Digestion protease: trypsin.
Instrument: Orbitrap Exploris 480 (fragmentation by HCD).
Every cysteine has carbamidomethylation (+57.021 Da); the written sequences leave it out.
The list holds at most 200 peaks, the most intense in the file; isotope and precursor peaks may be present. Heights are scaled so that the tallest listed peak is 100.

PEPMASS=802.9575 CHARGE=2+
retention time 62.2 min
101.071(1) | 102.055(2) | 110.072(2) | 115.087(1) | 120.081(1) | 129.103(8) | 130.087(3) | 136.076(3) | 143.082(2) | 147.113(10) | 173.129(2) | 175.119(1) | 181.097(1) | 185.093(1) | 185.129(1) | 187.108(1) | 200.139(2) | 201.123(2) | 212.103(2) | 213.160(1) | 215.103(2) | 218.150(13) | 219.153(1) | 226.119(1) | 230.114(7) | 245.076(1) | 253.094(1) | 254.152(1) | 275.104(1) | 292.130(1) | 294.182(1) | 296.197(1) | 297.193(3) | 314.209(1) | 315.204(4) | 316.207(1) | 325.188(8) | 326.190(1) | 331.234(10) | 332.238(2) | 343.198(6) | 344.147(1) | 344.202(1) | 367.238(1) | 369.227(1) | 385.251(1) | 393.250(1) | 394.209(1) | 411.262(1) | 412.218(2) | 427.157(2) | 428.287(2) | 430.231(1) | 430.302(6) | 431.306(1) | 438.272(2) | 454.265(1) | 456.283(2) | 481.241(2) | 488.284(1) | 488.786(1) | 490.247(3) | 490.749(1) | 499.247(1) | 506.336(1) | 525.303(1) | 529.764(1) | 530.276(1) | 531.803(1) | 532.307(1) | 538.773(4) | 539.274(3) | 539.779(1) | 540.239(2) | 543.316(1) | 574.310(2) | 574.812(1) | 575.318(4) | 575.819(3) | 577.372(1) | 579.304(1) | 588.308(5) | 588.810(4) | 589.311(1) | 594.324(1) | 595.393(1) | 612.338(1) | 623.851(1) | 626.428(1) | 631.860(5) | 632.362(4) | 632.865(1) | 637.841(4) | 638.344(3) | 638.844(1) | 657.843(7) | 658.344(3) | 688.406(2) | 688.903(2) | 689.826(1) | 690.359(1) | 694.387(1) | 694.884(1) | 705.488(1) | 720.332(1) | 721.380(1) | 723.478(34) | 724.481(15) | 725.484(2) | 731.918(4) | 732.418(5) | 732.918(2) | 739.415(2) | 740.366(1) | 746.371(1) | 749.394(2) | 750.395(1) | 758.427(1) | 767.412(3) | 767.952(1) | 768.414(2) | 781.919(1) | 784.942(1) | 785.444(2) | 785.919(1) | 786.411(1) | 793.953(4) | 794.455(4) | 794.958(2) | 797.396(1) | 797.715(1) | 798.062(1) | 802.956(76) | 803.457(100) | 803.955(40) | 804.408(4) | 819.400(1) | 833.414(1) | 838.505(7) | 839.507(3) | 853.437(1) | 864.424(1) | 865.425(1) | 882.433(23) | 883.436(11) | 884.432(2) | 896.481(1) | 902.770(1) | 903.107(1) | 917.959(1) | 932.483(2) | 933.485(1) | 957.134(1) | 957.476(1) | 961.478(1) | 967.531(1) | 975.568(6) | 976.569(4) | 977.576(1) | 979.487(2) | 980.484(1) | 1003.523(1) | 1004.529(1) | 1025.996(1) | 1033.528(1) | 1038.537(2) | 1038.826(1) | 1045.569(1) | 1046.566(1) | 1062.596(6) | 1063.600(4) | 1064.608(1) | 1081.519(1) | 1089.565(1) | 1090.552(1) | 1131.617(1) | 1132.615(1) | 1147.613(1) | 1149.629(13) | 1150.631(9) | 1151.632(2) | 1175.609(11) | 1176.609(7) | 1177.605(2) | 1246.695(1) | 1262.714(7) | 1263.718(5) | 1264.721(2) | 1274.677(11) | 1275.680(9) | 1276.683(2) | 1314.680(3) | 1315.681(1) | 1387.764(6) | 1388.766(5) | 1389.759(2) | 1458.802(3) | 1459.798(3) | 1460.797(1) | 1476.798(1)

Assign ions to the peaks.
[(147.113, "y1"), (218.150, "y2"), (331.234, "y3"), (430.302, "y4"), (626.428, "y6"), (723.478, "y7"), (838.505, "y8"), (975.568, "y9"), (488.284, "y9^2"), (1062.596, "y10"), (531.803, "y10^2"), (1149.629, "y11"), (575.318, "y11^2"), (1262.714, "y12"), (631.860, "y12^2"), (688.406, "y13^2"), (731.918, "y14^2"), (143.082, "b2"), (230.114, "b3"), (343.198, "b4"), (456.283, "b5"), (543.316, "b6"), (767.412, "b8"), (882.433, "b9"), (979.487, "b10"), (490.247, "b10^2"), (538.773, "b11^2"), (1175.609, "b12"), (588.308, "b12^2"), (1274.677, "b13"), (637.841, "b13^2"), (1387.764, "b14"), (694.387, "b14^2"), (1458.802, "b15"), (129.103, "y1-18"), (130.087, "y1-17"), (200.139, "y2-18"), (201.123, "y2-17"), (314.209, "y3-17"), (1045.569, "y10-17"), (1131.617, "y11-18"), (758.427, "y15-18^2"), (212.103, "b3-18"), (325.188, "b4-18"), (438.272, "b5-18"), (525.303, "b6-18"), (612.338, "b7-18"), (749.394, "b8-18"), (864.424, "b9-18"), (961.478, "b10-18"), (481.241, "b10-18^2"), (529.764, "b11-18^2"), (579.304, "b12-18^2"), (115.087, "a2"), (315.204, "a4"), (428.287, "a5"), (739.415, "a8"), (1147.613, "a12"), (793.953, "parent-18^2"), (802.956, "parent^2"), (185.129, "int(LA)"), (213.160, "int(VL)"), (253.094, "int(HD)"), (294.182, "int(PPV)"), (296.197, "int(PVV)"), (393.250, "int(PPVV)"), (427.157, "int(SSHD)"), (506.336, "int(PPVVL)"), (577.372, "int(PPVVLA)"), (110.072, "Imm-H"), (219.153, "y2 iso1"), (316.207, "a4 iso1"), (326.190, "b4-18 iso1"), (332.238, "y3 iso1"), (344.202, "b4 iso1"), (431.306, "y4 iso1"), (488.786, "y9^2 iso1"), (490.749, "b10^2 iso1"), (532.307, "y10^2 iso1"), (539.274, "b11^2 iso1"), (539.779, "b11^2 iso2"), (575.819, "y11^2 iso1"), (588.810, "b12^2 iso1"), (589.311, "b12^2 iso2"), (632.362, "y12^2 iso1"), (632.865, "y12^2 iso2"), (638.344, "b13^2 iso1"), (638.844, "b13^2 iso2"), (688.903, "y13^2 iso1"), (694.884, "b14^2 iso1"), (724.481, "y7 iso1"), (725.484, "y7 iso2"), (732.418, "y14^2 iso1"), (732.918, "y14^2 iso2"), (750.395, "b8-18 iso1"), (768.414, "b8 iso1"), (794.455, "parent-18^2 iso1"), (794.958, "parent-18^2 iso2"), (803.457, "parent^2 iso1"), (803.955, "parent^2 iso2"), (839.507, "y8 iso1"), (865.425, "b9-18 iso1"), (883.436, "b9 iso1"), (884.432, "b9 iso2"), (976.569, "y9 iso1"), (977.576, "y9 iso2"), (980.484, "b10 iso1"), (1046.566, "y10-17 iso1"), (1063.600, "y10 iso1"), (1064.608, "y10 iso2"), (1132.615, "y11-18 iso1"), (1150.631, "y11 iso1"), (1151.632, "y11 iso2"), (1176.609, "b12 iso1"), (1177.605, "b12 iso2"), (1263.718, "y12 iso1"), (1264.721, "y12 iso2"), (1275.680, "b13 iso1"), (1276.683, "b13 iso2"), (1388.766, "b14 iso1"), (1389.759, "b14 iso2"), (1459.798, "b15 iso1"), (1460.797, "b15 iso2")]

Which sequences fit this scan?
AASILSSHDPPVVLAK
Conf.: secure

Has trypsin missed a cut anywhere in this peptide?
Count: 0.

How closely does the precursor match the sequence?
Using the theoretical m/z of 802.9540, one obtains an error of +4.4 ppm.

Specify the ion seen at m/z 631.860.
m/z 631.860 is identified as y12^2, representing the last 12 residues (LSSHDPPVVLAK), charge 2+.